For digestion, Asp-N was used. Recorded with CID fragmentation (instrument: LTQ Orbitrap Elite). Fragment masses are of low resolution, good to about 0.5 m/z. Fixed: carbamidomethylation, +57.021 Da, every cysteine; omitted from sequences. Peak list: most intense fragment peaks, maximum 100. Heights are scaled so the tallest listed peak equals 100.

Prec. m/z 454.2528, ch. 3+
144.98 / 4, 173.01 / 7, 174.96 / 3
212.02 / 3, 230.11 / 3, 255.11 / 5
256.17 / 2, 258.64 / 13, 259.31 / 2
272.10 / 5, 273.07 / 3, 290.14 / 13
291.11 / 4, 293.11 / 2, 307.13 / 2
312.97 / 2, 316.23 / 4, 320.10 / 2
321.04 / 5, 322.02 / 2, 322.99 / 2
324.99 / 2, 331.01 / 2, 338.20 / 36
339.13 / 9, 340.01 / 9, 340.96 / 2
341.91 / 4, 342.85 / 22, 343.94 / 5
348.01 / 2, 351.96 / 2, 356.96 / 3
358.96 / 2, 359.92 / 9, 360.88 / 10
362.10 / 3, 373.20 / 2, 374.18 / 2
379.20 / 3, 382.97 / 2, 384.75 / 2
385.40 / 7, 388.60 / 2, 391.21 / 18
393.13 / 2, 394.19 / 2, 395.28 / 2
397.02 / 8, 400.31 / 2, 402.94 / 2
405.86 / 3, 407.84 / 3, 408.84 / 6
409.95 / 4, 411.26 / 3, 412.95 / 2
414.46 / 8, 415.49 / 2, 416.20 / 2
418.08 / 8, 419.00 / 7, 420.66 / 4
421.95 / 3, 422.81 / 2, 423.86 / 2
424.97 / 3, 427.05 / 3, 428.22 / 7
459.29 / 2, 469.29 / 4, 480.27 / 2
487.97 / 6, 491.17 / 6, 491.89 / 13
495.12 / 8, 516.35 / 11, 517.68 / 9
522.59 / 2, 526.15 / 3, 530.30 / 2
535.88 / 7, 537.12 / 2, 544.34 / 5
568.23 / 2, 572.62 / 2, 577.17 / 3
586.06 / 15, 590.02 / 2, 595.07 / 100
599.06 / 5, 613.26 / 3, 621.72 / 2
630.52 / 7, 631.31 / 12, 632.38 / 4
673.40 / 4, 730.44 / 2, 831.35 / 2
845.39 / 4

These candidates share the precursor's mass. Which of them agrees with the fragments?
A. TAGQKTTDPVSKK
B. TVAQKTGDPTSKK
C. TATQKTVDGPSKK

The peptide is TATQKTVDGPSKK (C). Per candidate, the matched b and y ions number 6 for A, 6 for B and 18 for C.

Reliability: very high
Interpreted peaks:
173.01,b2
258.64,y5^2
391.21,y11-18^3 or y11-17^3
397.02,y11^3
459.29,y4
516.35,y5
586.06,y11-18^2
595.07,y11^2
631.31,y6 or b6
845.39,b8